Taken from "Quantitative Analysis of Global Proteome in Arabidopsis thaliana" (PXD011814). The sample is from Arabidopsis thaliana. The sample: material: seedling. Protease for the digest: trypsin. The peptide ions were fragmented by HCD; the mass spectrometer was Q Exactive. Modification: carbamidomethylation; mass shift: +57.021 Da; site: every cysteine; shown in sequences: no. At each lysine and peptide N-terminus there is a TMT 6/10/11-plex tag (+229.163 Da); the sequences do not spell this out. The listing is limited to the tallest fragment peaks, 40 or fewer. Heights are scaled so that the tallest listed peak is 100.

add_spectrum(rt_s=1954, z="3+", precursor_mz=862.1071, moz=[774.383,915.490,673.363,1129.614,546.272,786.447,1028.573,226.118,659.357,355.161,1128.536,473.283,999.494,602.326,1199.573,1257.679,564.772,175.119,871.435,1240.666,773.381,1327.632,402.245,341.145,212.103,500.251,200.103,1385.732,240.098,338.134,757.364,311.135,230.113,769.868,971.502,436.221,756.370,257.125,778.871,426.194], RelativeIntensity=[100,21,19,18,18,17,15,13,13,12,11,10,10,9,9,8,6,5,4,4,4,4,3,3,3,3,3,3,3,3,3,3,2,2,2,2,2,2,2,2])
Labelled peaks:
| m/z | ion |
|---|---|
| 175.119 | y(1) |
| 402.245 | y(3) |
| 473.283 | y(4) |
| 602.326 | y(5) |
| 673.363 | y(6) |
| 786.447 | y(7) |
| 915.490 | y(8) |
| 1028.573 | y(9) |
| 1129.614 | y(10) |
| 1257.679 | y(11) |
| 1385.732 | y(12) |
| 546.272 | b(3) |
| 659.357 | b(4) |
| 774.383 | b(5) |
| 871.435 | b(6) |
| 999.494 | b(7) |
| 1128.536 | b(8) |
| 1199.573 | b(9) |
| 1327.632 | b(10) |
| 756.370 | b(5)-H2O |
| 757.364 | b(5)-NH3 |
| 971.502 | a(7) |
| 200.103 | internal AQ |
| 212.103 | internal QT-H2O |
| 226.118 | internal PQ |
| 230.113 | internal QT |
| 257.125 | internal QQ |
| 341.145 | internal DPQ |
| 355.161 | internal PQE |
Putative peptide: NSDIDPQEAQQTLEIAEANLR 0.99
Molecular formula: C105[13C]4H179N30[15N]O41; Matched intensity: 91%; Protein: ATP synthase epsilon chain, chloroplastic (atpE, P09468); Organism: Arabidopsis thaliana